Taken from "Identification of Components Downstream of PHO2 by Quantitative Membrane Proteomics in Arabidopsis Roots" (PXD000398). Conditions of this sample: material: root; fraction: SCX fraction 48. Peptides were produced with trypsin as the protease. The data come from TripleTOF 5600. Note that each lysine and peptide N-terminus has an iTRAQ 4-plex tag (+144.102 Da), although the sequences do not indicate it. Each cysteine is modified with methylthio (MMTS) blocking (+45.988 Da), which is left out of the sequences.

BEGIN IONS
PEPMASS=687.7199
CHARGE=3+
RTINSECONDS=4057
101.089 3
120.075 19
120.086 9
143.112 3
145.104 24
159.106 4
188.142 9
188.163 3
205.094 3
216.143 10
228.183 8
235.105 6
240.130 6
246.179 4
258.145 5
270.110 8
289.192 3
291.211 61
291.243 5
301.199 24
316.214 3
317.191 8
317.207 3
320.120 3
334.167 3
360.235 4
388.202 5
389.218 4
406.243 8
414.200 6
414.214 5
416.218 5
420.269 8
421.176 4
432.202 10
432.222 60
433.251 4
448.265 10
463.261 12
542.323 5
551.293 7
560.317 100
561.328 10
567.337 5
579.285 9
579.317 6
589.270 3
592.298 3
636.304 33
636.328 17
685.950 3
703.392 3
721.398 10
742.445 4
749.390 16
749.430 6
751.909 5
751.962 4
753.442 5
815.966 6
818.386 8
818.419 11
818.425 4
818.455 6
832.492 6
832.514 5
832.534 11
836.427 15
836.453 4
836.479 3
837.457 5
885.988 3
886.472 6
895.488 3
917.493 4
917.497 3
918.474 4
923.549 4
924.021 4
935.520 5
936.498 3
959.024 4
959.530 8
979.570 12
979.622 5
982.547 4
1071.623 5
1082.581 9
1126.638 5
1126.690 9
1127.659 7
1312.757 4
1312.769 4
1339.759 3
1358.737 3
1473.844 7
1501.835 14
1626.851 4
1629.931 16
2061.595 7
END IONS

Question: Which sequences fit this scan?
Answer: ATDFGLSVFFKPGDK (confidence 99%)

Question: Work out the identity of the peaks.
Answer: y1 291.211, y2 406.243, y3 463.261, y4 560.317, y5 832.514, y6 979.570, y7 1126.638, y9 1312.757, y12 1629.931, b1 216.143, b2 317.191, b3 432.222, b4 579.285, b5 636.304, b6 749.390, b7 836.427, b9 1082.581, b11 1501.835, y2-NH3 389.218, b3-H2O 414.214, b7-H2O 818.419, b8-H2O 917.493, a4 551.293, a6 721.398, internal GLS 258.145, internal PGD 270.110, internal FK 420.269, internal FFK 567.337

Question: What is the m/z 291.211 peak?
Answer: The peak at m/z 291.211 belongs to y1, i.e. the last residue (K), charge 1+.

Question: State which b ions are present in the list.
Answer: b1, b2, b3, b4, b5, b6, b7, b9 and b11.

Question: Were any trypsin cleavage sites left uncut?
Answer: No site was missed.

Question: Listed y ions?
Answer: y1, y2, y3, y4, y5, y6, y7, y9 and y12.